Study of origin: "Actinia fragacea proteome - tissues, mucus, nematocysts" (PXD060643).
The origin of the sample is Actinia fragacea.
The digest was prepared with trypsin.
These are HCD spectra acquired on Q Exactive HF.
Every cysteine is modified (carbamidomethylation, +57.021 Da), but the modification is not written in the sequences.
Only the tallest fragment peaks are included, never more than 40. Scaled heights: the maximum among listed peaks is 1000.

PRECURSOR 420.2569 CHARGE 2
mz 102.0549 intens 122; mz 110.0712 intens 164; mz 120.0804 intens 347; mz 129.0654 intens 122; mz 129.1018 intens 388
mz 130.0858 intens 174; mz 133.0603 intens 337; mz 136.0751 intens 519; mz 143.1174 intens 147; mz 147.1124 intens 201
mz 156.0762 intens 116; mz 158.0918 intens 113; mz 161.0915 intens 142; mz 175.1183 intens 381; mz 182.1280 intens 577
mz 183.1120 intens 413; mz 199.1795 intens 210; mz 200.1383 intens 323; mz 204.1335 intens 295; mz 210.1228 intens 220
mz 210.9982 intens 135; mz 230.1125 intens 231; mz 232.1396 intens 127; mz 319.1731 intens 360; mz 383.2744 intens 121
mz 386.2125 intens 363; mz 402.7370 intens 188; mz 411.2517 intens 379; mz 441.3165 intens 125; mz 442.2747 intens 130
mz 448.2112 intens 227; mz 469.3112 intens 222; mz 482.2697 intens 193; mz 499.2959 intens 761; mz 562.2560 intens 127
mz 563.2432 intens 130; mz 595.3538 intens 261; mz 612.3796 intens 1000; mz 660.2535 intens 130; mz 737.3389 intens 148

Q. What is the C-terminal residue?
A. Asparagine (N)

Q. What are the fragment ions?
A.
- y1 +N, 133.0603
- y2 +P, 230.1125
- y3 +R, 386.2125
- y4 +I, 499.2959
- y5 +L, 612.3796
- y4-NH3, 482.2697
- y5-NH3, 595.3538
- b2-H2O, 210.1228
- a2, 200.1383
- precursor-H2O^2, 411.2517
- int LIR, 383.2744

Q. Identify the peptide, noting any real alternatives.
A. QVLIRPN
Conf.: 0.99

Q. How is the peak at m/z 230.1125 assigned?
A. The ion y2 accounts for m/z 230.1125: the last 2 residues (PN), charge 1+.